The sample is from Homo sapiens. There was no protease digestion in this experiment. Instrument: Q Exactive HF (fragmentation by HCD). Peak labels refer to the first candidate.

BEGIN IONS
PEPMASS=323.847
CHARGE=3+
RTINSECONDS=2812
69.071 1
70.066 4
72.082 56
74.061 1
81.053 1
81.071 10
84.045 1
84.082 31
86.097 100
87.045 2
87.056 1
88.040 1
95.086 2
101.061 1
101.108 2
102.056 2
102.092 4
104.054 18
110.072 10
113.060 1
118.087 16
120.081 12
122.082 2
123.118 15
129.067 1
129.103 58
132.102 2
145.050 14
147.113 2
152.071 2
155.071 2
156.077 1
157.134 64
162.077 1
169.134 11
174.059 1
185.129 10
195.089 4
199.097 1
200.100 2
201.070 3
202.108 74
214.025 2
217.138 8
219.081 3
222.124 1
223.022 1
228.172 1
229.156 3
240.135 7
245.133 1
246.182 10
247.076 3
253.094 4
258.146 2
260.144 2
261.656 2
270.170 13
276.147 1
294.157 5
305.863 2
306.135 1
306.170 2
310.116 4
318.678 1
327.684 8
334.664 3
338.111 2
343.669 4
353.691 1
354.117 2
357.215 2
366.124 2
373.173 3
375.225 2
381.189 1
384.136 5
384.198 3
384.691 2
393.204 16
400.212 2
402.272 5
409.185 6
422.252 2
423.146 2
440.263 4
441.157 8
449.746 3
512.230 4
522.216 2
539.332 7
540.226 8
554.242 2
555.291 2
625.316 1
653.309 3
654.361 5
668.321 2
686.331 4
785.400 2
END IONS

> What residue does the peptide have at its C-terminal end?
V = valine.

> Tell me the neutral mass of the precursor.
968.519 Da; that is (m/z − 1.00728) times 3.

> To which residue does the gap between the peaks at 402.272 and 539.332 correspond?
The gap comes to 137.060. The residue that fits is histidine (H), residue mass 137.059.

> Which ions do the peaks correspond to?
118.09  y_1
246.18  y_2
402.27  y_4
539.33  y_5
270.17  y_5^2
654.36  y_6
327.68  y_6^2
785.40  y_7
393.20  y_7^2
449.75  y_8^2
185.13  b_2
228.17  y_2-18
229.16  y_2-17
261.66  y_5-17^2
318.68  y_6-18^2
384.20  y_7-18^2
384.69  y_7-17^2
157.13  a_2
195.09  int(HG)
217.14  int(LM-28)
219.08  int(MD-28)
245.13  int(LM)
247.08  int(MD)
253.09  int(DH)
294.16  int(HGV)
310.12  int(DHG)
384.14  int(MDH)
409.19  int(DHGV)
422.25  int(HGVK)
441.16  int(MDHG)
72.08  immonium V
84.08  immonium K-17
86.10  immonium L/I
88.04  immonium D
101.11  immonium K
104.05  immonium M
110.07  immonium H

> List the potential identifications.
ALMDHGVKV
Estimated probability: 99%

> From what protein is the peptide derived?
Amyloid protein-binding protein 2 (APPBP2, Q92624), residues 85 to 93.

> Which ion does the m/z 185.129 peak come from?
The signal at m/z 185.129 corresponds to b_2, namely the first 2 residues (AL), charge 1+.

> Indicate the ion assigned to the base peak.
Peak at m/z 86.097, assigned immonium L/I: the immonium ion of leucine or isoleucine.

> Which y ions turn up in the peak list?
y1, y2, y4, y5, y6, y7 and y8.